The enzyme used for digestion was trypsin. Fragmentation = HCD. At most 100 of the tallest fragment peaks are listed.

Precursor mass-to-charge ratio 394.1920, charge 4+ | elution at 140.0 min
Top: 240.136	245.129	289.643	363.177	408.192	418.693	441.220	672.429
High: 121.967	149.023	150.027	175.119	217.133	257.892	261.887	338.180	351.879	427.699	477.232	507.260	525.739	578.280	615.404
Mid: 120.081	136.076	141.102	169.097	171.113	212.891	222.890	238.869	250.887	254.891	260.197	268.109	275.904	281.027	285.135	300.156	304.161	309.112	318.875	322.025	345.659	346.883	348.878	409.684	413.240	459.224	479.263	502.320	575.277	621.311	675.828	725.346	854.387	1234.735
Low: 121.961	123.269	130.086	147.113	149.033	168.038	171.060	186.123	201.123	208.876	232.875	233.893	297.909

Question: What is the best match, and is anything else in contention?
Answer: PFYVNVEFHHER (0.99)

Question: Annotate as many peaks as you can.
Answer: 120.08 (immonium F), 136.08 (immonium Y), 175.12 (y1), 217.13 (a2), 245.13 (b2), 285.14 (int(FH)), 289.64 (y4^2), 304.16 (y2), 363.18 (y5^2), 408.19 (b3), 418.69 (y6-H2O^2), 427.70 (y6^2), 441.22 (y3), 477.23 (y7^2), 479.26 (a4), 507.26 (b4), 525.74 (y8-NH3^2), 575.28 (y9-NH3^2), 578.28 (y4), 725.35 (y5), 854.39 (y6)

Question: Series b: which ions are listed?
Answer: b2, b3 and b4.

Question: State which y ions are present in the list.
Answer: y1, y2, y3, y4, y5, y6 and y7.

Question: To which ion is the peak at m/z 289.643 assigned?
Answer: The peak at m/z 289.643 comes from y4^2, that is, the last 4 residues (HHER), charge 2+.